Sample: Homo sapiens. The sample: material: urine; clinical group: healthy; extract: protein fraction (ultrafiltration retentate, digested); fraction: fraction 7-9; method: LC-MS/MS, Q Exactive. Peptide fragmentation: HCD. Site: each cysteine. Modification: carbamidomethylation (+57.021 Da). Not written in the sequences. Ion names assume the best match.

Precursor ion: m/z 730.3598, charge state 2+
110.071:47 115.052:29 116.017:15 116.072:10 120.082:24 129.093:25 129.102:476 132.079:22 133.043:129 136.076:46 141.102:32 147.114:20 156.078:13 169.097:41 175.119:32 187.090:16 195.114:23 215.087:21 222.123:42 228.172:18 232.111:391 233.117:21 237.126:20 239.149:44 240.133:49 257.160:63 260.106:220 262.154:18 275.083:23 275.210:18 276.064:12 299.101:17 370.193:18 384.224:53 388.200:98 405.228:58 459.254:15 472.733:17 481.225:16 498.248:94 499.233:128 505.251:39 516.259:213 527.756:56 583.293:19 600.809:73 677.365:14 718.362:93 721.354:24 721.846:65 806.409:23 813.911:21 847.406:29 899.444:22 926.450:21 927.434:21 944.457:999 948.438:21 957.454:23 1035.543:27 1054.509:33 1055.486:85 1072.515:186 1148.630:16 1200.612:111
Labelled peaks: int(GG) (115.052) | a1 (133.043) | y1 (175.119) | int(VK) (228.172) | a2 (232.111) | int(KQ) (257.160) | b2 (260.106) | y2 (262.154) | b3-H2O (370.193) | b3 (388.200) | y9 2+ (472.733) | b4-H2O (498.248) | b4-NH3 (499.233) | y4 (505.251) | b4 (516.259) | y10-H2O 2+ (527.756) | y11 2+ (600.809) | y7 (718.362) | parent-H2O 2+ (721.354) | parent-NH3 2+ (721.846) | y8 (847.406) | y9-H2O (926.450) | y9-NH3 (927.434) | y9 (944.457) | y10-H2O (1054.509) | y10-NH3 (1055.486) | y10 (1072.515) | y11 (1200.612)
Peptide candidates:
- CVKQPEGGVGWSR, probability 0.99
PTMs: only the fixed ones | Elemental formula: C62H98N20O19S | Monoisotopic mass: 1458.7038 Da | Mass error: +0.9 ppm | Intensity explained: 70% | Bonds covered: 8 of 12 | Precursor neutral mass: 1458.705 Da | Order taken from the database: C1-V2, G7-V9, G10-W11